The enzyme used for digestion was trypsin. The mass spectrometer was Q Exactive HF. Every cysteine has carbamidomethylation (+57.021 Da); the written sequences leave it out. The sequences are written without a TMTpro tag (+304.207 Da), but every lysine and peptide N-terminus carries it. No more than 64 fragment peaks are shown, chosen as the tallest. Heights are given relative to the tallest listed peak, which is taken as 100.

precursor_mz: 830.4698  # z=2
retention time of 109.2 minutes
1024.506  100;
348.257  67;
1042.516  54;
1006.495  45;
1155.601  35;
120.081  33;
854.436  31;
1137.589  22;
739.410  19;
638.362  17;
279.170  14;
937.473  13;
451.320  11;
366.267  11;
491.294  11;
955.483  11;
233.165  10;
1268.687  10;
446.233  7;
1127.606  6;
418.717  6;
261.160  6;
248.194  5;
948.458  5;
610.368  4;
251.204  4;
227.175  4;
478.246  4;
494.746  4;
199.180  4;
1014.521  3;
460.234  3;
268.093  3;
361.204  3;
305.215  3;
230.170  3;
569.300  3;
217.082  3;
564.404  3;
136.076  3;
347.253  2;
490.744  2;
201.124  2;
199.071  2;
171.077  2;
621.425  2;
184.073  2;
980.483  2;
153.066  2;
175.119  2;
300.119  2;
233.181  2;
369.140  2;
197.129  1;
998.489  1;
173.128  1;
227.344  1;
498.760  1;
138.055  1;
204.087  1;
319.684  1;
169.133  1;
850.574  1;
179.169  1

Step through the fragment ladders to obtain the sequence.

Precursor at m/z 830.4698 and 2+, hence neutral mass 1658.925 Da.

In the b series, reading runs from the N-terminus and begins at a proton (1.007):
b1 491.294: +490.287 = W with the terminal +304.21
b2 638.362: +147.068 = F
b3 739.410: +101.048 = T
b4 854.436: +115.026 = D
b5 955.483: +101.047 = T
b6 1042.516: +87.033 = S
b7 1155.601: +113.085 = L/I
b8 1268.687: +113.086 = L/I
Step from the final b ion to the whole peptide (MH+ - H2O): 373.23 = a gap that this step does not resolve

What the steps support is WFTDTSLL<gap 373.23>; they leave the rest open. Any L could be I.

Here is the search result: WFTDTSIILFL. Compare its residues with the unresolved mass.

LFL accounts for the 373.23 gap (calc. 373.237).
The whole peptide comes to 1658.924 Da, against 1658.925 measured.

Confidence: 0.99
Peaks accounted for: b6-H2O = 1024.506, b6 = 1042.516, b7 = 1155.601, imm. F = 120.081, b4 = 854.436, b7-H2O = 1137.589, b3 = 739.410, b2 = 638.362, y2 = 279.170, b5-H2O = 937.473, b1 = 491.294, b5 = 955.483, b8 = 1268.687, a7 = 1127.606, y2-H2O = 261.160, a2 = 610.368, internal II = 227.175, internal II-CO = 199.180, a6 = 1014.521, intact tag = 305.215, internal TD = 217.082, internal SI = 201.124, internal TD-H2O = 199.071, internal SI-CO = 173.128